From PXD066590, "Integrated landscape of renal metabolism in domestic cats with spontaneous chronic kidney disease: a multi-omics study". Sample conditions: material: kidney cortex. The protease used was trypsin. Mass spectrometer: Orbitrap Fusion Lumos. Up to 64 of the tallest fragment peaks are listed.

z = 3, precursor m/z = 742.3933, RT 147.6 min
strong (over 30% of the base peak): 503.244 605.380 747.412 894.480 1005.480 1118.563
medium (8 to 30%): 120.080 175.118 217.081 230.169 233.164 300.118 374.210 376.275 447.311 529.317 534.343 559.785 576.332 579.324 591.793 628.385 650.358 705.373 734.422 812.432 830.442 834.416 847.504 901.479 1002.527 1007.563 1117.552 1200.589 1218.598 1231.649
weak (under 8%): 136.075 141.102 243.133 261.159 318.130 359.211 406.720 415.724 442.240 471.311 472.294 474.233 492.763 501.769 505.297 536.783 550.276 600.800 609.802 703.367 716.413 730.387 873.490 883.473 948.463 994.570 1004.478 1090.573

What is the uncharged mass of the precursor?
2224.158 Da, which is the difference m/z − 1.00728 multiplied by 3.

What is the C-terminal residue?
R = arginine.

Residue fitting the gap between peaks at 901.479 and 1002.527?
Observed 101.048, residue mass 101.048, matched to threonine (T).

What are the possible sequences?
[TMT6plex]-EIGVDSATDTLFPAGTFVR
Chance of being right: 0.99

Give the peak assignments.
{"y(1) +R": 175.118, "y(5)": 579.324, "y(6) +A": 650.358, "y(7) +P": 747.412, "y(7) 2+": 374.210, "y(8) +F": 894.480, "y(9) +L": 1007.563, "b(1) +[TMT6plex]-E": 359.211, "b(2) +I": 472.294, "b(3) +G": 529.317, "b(4) +V": 628.385, "b(6) +DS": 830.442, "b(7) +A": 901.479, "b(8) +T": 1002.527, "b(9) +D": 1117.552, "b(10) +T": 1218.598, "y(7)-NH3": 730.387, "b(6)-H2O": 812.432, "b(7)-H2O": 883.473, "b(10)-H2O": 1200.589, "a(7)": 873.490, "internal-TD": 217.081, "internal-LF-CO": 233.164, "internal-LF": 261.159, "internal-TDT-H2O": 300.118, "internal-TDT": 318.130, "internal-PAGTF": 474.233, "Imm-F": 120.080, "tag ion": 230.169}
Probable co-eluting peptide: [TMT6plex]-QFAEENGLLFLEASAK[TMT6plex], 3+, precursor 742.41. Ions: y(1) 376.275, y(2) 447.311, b(2) 505.297, y(3) 534.343, b(3) 576.332, y(4) 605.380, b(4) 705.373, y(5) 734.422, b(5) 834.416, y(6) 847.504, b(6) 948.463, y(7) 994.570, b(7) 1005.480, b(8) 1118.563, b(9) 1231.649